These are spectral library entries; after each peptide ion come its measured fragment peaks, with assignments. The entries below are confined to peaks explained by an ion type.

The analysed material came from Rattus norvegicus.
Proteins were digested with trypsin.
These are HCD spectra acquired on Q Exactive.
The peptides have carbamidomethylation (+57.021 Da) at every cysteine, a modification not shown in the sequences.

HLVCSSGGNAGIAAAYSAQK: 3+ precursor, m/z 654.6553
MZ: 143.082; intensity: 635; label: internal AA
MZ: 143.118; intensity: 1224; label: internal GI-CO
MZ: 147.113; intensity: 1458; label: y(1)
MZ: 171.113; intensity: 679; label: internal GI
MZ: 185.129; intensity: 487; label: internal IA
MZ: 214.119; intensity: 619; label: internal AAA
MZ: 223.157; intensity: 933; label: a(2)
MZ: 229.094; intensity: 856; label: internal GGN
MZ: 242.151; intensity: 638; label: internal AGI
MZ: 251.150; intensity: 1831; label: b(2)
MZ: 257.162; intensity: 800; label: y(2)-H2O
MZ: 258.145; intensity: 1098; label: y(2)-NH3
MZ: 275.172; intensity: 1011; label: y(2)
MZ: 332.209; intensity: 499; label: b(3)-H2O
MZ: 346.209; intensity: 1520; label: y(3)
MZ: 350.219; intensity: 1383; label: b(3)
MZ: 433.240; intensity: 2559; label: y(4)
MZ: 492.218; intensity: 1719; label: b(10)²⁺
MZ: 510.250; intensity: 1155; label: b(4)
MZ: 512.222; intensity: 630; label: b(11)-NH3²⁺
MZ: 520.734; intensity: 646; label: b(11)²⁺
MZ: 596.303; intensity: 2925; label: y(5)
MZ: 666.305; intensity: 531; label: b(6)-H2O
MZ: 667.342; intensity: 4148; label: y(6)
MZ: 738.378; intensity: 4846; label: y(7)
MZ: 798.357; intensity: 1310; label: b(8)
MZ: 809.415; intensity: 10000; label: y(8)
MZ: 912.398; intensity: 2299; label: b(9)
MZ: 922.497; intensity: 1129; label: y(9)
MZ: 979.522; intensity: 2546; label: y(10)
MZ: 983.436; intensity: 1116; label: b(10)
MZ: 1023.430; intensity: 1304; label: b(11)-NH3
MZ: 1040.458; intensity: 8916; label: b(11)
MZ: 1153.531; intensity: 629; label: b(12)
Match confidence: confident, 99%